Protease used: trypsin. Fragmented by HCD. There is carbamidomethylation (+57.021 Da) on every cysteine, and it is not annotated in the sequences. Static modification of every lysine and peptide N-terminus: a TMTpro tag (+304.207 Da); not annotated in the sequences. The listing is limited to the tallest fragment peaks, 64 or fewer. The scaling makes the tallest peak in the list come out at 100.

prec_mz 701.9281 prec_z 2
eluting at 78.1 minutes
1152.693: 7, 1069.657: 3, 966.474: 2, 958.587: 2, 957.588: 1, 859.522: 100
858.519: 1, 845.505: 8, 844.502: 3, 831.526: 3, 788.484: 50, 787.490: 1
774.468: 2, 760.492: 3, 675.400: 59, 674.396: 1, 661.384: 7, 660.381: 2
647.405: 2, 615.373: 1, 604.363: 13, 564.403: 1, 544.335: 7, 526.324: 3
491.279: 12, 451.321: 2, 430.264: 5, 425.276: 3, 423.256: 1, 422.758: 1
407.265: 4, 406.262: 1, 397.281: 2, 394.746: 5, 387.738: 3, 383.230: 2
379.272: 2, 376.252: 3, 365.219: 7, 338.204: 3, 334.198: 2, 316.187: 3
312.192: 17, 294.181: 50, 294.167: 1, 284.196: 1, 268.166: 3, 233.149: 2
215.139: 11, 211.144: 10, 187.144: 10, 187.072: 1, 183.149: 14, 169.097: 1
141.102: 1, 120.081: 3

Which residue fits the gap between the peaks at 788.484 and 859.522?
Between the peaks lies a gap of 71.038, matching alanine (A), for which the residue mass is 71.037.

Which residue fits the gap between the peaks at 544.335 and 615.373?
The gap equals 71.038 and corresponds to alanine (A), which has a residue mass of 71.037.

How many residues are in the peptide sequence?
Peptide length = 11 residues.

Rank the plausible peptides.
{"ADIAIAPLTIT": "firm"}

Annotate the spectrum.
- int(AP-CO), 141.102
- int(AP), 169.097
- int(PL-CO), 183.149
- int(PL), 211.144
- y2-H2O+, 215.139
- y2+, 233.149
- int(PLT-H2O), 294.181
- int(PLT), 312.192
- y3-H2O+, 316.187
- y3+, 334.198
- b1+, 376.252
- int(APLT), 383.230
- int(PLTI), 425.276
- b2+, 491.279
- y5-H2O+, 526.324
- y5+, 544.335
- b3+, 604.363
- y6+, 615.373
- a4+, 647.405
- b4+, 675.400
- a5+, 760.492
- b5+, 788.484
- a6+, 831.526
- b6+, 859.522
- b8+, 1069.657
- b9-H2O+, 1152.693

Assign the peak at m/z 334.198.
The signal at m/z 334.198 is annotated y3+: the last 3 residues (TIT), charge 1+.

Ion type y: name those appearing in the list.
y2, y3, y5 and y6.